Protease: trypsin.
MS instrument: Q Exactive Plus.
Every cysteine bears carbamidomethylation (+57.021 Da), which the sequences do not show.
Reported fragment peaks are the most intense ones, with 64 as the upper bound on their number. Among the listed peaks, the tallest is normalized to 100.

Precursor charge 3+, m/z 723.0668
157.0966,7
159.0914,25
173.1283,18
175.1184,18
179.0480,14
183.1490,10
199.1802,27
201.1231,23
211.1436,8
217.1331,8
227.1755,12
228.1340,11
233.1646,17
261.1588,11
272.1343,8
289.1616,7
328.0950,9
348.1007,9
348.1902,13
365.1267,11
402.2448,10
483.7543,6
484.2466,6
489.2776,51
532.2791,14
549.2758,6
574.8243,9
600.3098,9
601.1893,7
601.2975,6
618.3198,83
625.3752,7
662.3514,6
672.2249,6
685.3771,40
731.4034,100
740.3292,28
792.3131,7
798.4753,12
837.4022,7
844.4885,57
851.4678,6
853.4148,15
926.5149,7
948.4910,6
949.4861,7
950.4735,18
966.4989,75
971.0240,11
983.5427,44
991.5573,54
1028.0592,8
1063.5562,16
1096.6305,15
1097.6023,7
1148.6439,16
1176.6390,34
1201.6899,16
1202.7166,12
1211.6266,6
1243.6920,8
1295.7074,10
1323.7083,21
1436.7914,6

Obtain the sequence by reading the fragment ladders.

Precursor at m/z 723.0668 and 3+, hence neutral mass 2166.179 Da.

y series, reading in from the C-terminus, initial value water plus a proton (19.018):
y1 175.1184: +156.1006 = R
y2 289.1616: +114.0432 = N
y3 402.2448: +113.0832 = L/I
y4 489.2776: +87.0328 = S
y5 618.3198: +129.0422 = E
y6 731.4034: +113.0836 = L/I
y7 844.4885: +113.0851 = L/I
y8 991.5573: +147.0688 = F
y10 1201.6899: +210.1326 = possibly L/I + P (order not shown)
Between the last y ion and the whole peptide (MH+): 965.50 = a stretch that the mass alone does not identify

b series, N-terminal end first, starting from the mass of a proton (1.007):
b2 227.1755: +226.1682 = perhaps L/I + L/I
b? 625.3752: +398.1997 = a stretch that the mass alone does not identify
b? 851.4678: +226.0926 = possibly E + P (order not shown)
b? 966.4989: +115.0311 = D
b? 1063.5562: +97.0573 = P
b? 1176.6390: +113.0828 = L/I
b? 1323.7083: +147.0693 = F
b? 1436.7914: +113.0831 = L/I

From these steps alone: (226.1682 Da)(398.1997 Da)(226.0926 Da)DPLFLLESLNR. L = Leu or Ile.

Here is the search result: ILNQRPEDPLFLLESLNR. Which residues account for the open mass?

- IL: calculated 226.168, observed 226.1682
- NQR: calculated 398.203, observed 398.1997
- PE: calculated 226.095, observed 226.0926
Its calculated mass is 2166.180 Da, and the precursor gives 2166.179.

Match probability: 99%
Fragment annotation: 731.4034 (y_6), 618.3198 (y_5), 966.4989 (b_8), 844.4885 (y_7), 991.5573 (y_8), 489.2776 (y_4), 1176.6390 (b_10), 199.1802 (a_2), 201.1231 (internal SL), 1323.7083 (b_11), 175.1184 (y_1), 173.1283 (internal SL-CO), 233.1646 (internal LF-CO), 1148.6439 (a_10), 1201.6899 (y_10), 1063.5562 (b_9), 532.2791 (b_9^2), 227.1755 (b_2), 971.0240 (y_16^2), 228.1340 (internal LN), 261.1588 (internal LF), 1295.7074 (a_11), 183.1490 (internal PL-CO), 402.2448 (y_3), 600.3098 (y_5-H2O), 272.1343 (y_2-NH3), 211.1436 (internal PL), 625.3752 (b_5), 949.4861 (b_8-H2O isotope), 289.1616 (y_2), 1436.7914 (b_12), 851.4678 (b_7), 948.4910 (b_8-H2O), 662.3514 (b_11^2), 601.2975 (y_5-NH3), 483.7543 (b_8^2)